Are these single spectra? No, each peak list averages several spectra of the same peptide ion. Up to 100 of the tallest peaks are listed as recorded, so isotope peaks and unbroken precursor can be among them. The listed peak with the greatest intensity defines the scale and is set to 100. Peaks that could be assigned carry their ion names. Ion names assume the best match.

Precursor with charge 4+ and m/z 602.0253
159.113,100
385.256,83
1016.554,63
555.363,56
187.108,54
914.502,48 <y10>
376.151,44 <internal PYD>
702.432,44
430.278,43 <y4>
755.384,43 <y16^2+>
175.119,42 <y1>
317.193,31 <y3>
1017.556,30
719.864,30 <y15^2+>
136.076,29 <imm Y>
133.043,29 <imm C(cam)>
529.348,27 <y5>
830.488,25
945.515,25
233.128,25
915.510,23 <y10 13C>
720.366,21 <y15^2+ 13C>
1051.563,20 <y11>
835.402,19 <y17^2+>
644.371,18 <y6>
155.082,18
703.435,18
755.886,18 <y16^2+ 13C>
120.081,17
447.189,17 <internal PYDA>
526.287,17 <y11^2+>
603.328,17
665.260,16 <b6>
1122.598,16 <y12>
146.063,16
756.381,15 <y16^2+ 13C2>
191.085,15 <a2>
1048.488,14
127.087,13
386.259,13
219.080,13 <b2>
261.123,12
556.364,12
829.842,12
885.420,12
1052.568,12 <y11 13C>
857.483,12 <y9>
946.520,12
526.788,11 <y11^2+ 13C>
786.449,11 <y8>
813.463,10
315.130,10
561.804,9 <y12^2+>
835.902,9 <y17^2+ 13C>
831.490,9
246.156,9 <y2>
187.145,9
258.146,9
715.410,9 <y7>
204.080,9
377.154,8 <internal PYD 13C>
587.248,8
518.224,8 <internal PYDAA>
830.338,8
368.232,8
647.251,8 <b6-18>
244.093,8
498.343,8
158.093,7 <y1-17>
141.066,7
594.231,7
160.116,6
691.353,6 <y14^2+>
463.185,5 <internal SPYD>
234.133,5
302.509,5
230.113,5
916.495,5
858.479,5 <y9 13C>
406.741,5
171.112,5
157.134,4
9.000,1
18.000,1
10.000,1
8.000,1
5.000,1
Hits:
#1 MSPYDAAC[Carbamidomethyl]AGC[Carbamidomethyl]VAHGAAADVLAAR	secure
Modified residues: carbamidomethylation on C8 and carbamidomethylation on C11
Formula: C99H157N31O33S3
Monoisotopic mass: 2404.0722 Da
Bonds covered: 18 of 23
Stretches of unproven order: M1-S2, P3-A6, C11-V12

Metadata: The sample was prepared from Escherichia coli. The method of fragmentation was HCD.